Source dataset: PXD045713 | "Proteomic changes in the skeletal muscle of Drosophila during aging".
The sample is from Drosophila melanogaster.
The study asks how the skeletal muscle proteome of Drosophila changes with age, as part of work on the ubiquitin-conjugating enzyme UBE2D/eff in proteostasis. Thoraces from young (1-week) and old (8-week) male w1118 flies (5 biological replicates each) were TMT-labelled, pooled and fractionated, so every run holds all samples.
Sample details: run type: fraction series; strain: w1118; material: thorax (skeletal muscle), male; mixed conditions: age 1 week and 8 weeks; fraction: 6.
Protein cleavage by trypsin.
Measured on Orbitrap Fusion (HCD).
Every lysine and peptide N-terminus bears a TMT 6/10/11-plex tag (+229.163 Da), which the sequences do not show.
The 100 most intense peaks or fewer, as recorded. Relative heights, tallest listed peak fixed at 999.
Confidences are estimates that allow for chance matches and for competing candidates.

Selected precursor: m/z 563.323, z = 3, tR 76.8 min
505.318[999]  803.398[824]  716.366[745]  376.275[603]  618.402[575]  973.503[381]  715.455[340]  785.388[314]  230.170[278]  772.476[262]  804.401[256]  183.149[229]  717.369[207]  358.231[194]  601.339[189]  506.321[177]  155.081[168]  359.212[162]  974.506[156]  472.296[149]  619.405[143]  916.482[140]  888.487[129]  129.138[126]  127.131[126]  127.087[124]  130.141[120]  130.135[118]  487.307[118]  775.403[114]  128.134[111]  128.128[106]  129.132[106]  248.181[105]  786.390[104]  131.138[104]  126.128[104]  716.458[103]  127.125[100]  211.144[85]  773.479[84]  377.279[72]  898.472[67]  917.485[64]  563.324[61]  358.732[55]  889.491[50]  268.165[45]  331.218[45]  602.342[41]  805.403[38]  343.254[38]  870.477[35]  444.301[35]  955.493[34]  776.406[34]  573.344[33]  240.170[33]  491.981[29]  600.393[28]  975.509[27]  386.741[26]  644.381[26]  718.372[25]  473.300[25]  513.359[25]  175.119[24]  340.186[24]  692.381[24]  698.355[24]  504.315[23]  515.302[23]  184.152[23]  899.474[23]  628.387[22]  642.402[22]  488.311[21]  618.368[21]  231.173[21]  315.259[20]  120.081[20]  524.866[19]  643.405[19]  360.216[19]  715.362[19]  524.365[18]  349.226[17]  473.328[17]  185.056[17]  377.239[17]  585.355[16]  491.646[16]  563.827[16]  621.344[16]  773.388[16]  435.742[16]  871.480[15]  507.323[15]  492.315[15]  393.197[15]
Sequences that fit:
  ELEDSLGPLEK 0.99
Mods: only the fixed ones
Chemical formula: C69[13C]8H128N14[15N]2O25
Explained intensity: 93%
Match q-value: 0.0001
Organism: Drosophila melanogaster
Measured neutral mass: 1686.947 Da
Fragment matches:
505.318	y2
803.398	b5
716.366	b4
376.275	y1
618.402	y3
973.503	b7
715.455	y4
785.388	b5-H2O
230.170	cleaved tag
772.476	y5
804.401	b5+i
183.149	internal PL-CO
717.369	b4+i
358.231	y4^2
601.339	b3
506.321	y2+i
155.081	internal GP
359.212	b1
974.506	b7+i
472.296	b2
619.405	y3+i
916.482	b6
888.487	a6
129.138	reporter ion
127.131	reporter ion
127.087	internal GP-CO
130.141	reporter ion
130.135	reporter ion
487.307	y2-H2O
775.403	a5
128.134	reporter ion
128.128	reporter ion
129.132	reporter ion
786.390	b5-H2O+i
131.138	reporter ion
126.128	reporter ion
716.458	y4+i
127.125	reporter ion
211.144	internal PL
773.479	y5+i
377.279	y1+i
898.472	b6-H2O
917.485	b6+i
563.324	precursor^3
358.732	y4^2+i
889.491	a6+i
268.165	internal LGP
331.218	a1
602.342	b3+i
805.403	b5+2i
444.301	a2
955.493	b7-H2O
776.406	a5+i
573.344	a3
600.393	y3-H2O
975.509	b7+2i
386.741	y5^2
718.372	b4+2i
473.300	b2+i
340.186	internal PLE
698.355	b4-H2O
184.152	internal PL-CO+i
899.474	b6-H2O+i
488.311	y2-H2O+i
231.173	cleaved tag+i
360.216	b1+i
349.226	y4-H2O^2
507.323	y2+2i